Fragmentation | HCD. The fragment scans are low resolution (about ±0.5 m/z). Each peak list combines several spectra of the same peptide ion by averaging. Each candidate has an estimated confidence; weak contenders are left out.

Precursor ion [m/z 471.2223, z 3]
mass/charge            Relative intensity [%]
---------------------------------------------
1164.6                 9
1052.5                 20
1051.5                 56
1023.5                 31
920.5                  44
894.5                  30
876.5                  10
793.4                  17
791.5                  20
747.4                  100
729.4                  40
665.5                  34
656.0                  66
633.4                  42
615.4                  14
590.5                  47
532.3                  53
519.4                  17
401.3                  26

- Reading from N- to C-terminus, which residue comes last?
  Lysine (K)

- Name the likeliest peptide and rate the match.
    TMREDGGFEEIK (confidence 0.99)

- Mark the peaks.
  590.5 is y10++; 615.4 is b5-H2O; 633.4 is b5 or b11++; 656.0 is y11++; 665.5 is y5; 729.4 is b7-H2O; 747.4 is b7; 876.5 is b8-H2O or y8-H2O; 894.5 is y8 or b8; 1023.5 is y9 or b9

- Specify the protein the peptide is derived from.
  Glutamine synthetase, chloroplastic (GLN2, P25462), residues 307 to 318.

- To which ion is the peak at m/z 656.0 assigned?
  The ion y11++ accounts for m/z 656.0: the last 11 residues (MREDGGFEEIK), charge 2+.